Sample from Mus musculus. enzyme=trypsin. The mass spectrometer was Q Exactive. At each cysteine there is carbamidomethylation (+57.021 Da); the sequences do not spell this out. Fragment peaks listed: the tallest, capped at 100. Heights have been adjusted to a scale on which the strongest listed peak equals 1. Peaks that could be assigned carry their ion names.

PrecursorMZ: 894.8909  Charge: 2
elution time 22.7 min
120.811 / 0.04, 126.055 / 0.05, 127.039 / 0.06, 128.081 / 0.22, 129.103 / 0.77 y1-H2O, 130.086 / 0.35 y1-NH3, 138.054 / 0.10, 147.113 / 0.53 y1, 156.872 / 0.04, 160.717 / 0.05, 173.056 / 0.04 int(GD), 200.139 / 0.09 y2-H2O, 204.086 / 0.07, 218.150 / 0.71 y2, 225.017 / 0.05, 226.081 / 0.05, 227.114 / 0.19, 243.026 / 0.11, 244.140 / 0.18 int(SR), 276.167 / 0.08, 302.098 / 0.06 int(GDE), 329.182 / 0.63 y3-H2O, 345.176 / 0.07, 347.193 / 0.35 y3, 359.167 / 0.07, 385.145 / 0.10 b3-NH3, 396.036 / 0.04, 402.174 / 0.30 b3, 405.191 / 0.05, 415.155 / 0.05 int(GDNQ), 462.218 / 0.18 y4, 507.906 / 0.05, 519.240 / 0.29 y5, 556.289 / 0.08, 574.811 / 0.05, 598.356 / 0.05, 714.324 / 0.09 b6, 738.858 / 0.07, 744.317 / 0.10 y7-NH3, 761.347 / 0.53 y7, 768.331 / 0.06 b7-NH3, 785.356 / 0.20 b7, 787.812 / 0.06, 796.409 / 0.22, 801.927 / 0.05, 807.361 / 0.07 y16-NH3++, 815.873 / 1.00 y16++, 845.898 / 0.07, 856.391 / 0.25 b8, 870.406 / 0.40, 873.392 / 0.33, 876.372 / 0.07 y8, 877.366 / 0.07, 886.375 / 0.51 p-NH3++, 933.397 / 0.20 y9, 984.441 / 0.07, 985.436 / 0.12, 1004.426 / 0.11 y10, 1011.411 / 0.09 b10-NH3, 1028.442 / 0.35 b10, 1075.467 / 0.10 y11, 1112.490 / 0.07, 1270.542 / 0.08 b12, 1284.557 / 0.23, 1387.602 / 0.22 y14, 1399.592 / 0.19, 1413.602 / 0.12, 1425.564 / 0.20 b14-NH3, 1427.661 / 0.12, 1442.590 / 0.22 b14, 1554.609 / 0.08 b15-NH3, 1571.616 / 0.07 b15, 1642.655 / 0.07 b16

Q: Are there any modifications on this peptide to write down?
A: Yes. The peptide carries the following: carbamylation on the N-terminus.

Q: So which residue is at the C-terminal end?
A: The residue is lysine (K).

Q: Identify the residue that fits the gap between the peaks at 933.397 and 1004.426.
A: The two peaks differ by 71.029; this matches alanine (A), residue mass 71.037.

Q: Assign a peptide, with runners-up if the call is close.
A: (+43.01)-DSRPSQAAGDNQGDEAK 90%

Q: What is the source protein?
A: Thyroid hormone receptor-associated protein 3 (Thrap3, Q569Z6), residues 186 to 202.

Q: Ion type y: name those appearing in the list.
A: y1, y2, y3, y4, y5, y7, y8, y9, y10, y11, y14 and y16.

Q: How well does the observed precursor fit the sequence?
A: That is an error of +0.1 ppm, since the calculated m/z is 894.8908.

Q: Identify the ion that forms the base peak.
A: The ion y16++ gives the peak at m/z 815.873; it corresponds to the last 16 residues (SRPSQAAGDNQGDEAK), charge 2+.